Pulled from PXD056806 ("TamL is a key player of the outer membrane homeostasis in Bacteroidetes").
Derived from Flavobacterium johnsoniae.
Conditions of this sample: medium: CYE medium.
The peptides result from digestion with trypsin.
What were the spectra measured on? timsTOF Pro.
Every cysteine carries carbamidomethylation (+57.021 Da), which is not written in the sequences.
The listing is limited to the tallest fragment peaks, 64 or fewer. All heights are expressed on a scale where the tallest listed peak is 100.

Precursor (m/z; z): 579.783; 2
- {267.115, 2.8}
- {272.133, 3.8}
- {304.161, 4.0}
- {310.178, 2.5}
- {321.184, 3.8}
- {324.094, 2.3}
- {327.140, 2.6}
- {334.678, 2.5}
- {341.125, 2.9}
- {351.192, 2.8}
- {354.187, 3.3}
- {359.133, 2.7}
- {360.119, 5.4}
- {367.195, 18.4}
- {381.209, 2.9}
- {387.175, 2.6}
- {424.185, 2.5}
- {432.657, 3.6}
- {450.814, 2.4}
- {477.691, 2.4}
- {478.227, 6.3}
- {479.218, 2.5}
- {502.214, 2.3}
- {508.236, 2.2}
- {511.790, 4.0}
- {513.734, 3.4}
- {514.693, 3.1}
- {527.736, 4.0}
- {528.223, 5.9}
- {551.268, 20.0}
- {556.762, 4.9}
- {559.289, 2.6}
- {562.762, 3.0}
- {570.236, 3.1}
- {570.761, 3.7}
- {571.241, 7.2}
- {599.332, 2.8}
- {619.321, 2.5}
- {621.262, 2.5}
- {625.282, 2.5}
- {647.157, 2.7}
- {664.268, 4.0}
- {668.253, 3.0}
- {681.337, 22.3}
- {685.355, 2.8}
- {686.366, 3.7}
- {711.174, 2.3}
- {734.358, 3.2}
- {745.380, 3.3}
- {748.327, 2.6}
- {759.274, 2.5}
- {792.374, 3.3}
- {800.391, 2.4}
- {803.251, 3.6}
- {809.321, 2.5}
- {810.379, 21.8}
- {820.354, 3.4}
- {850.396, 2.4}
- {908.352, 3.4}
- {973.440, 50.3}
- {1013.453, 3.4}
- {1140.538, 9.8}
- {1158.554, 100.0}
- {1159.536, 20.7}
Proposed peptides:
1) GKYEGAWGYK - 99%
Theoretical neutral mass: 1157.5506 Da | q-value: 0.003 | Protein's organism: Flavobacterium johnsoniae | Measured neutral mass: 1157.551 Da
Matched peaks: 310.178 -> y2 +YK; 367.195 -> y3 +G; 681.337 -> y6 +GAW; 810.379 -> y7 +E; 973.440 -> y8 +Y; 551.268 -> y9++ +K; 478.227 -> b4; 792.374 -> b7 +GAW; 1158.554 -> parent